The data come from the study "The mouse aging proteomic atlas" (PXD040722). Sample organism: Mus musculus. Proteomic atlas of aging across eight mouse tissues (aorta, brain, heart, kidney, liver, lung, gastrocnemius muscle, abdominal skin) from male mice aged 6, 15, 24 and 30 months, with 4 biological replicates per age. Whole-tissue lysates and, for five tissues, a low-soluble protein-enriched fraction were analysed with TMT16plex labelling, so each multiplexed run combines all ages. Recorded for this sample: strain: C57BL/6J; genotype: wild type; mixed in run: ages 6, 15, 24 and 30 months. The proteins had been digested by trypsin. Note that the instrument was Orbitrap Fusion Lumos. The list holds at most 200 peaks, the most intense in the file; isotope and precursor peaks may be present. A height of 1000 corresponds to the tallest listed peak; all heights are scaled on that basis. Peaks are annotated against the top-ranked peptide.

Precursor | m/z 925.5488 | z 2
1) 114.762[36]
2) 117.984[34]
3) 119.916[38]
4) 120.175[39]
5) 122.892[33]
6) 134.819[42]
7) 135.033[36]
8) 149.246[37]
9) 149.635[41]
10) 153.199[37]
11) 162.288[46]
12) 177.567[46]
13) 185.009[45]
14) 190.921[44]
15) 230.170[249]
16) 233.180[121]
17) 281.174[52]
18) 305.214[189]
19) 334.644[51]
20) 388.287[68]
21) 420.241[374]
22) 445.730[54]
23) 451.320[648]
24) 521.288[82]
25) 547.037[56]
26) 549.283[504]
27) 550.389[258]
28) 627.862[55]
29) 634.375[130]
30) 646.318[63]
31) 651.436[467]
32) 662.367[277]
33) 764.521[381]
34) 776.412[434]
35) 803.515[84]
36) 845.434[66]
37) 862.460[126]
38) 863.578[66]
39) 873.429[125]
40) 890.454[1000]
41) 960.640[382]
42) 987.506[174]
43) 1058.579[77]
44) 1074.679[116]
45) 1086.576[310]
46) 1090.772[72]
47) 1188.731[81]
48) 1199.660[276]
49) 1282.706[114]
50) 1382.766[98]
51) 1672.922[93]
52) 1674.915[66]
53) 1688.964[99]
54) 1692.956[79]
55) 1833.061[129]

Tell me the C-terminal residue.
Lysine, written K.

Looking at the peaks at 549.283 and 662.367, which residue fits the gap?
The difference is 113.084, which corresponds to leucine or isoleucine (L/I), residue mass 113.084.

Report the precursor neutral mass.
The expression (m/z − 1.00728) × 2 evaluates to 1849.083 Da.

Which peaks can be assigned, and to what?
305.21 [whole tag], 420.24 [b1], 451.32 [y1], 521.29 [a2], 549.28 [b2], 550.39 [y2], 634.38 [a3], 651.44 [y3], 662.37 [b3], 764.52 [y4], 776.41 [b4], 862.46 [a5], 873.43 [b5-17], 890.45 [b5], 960.64 [y6], 987.51 [b6], 1058.58 [a7], 1074.68 [y7], 1086.58 [b7], 1188.73 [y8], 1199.66 [b8], 1282.71 [b9-18]

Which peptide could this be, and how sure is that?
(tmtpro)-DEINNPVLTVK(tmtpro) [99%]

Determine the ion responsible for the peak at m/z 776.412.
mz=776.412; ion=b4; description=the first 4 residues (DEIN), charge 1+

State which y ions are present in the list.
y1, y2, y3, y4, y6, y7 and y8.

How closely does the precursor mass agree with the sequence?
A theoretical m/z of 925.5476 puts the error at +1.3 ppm.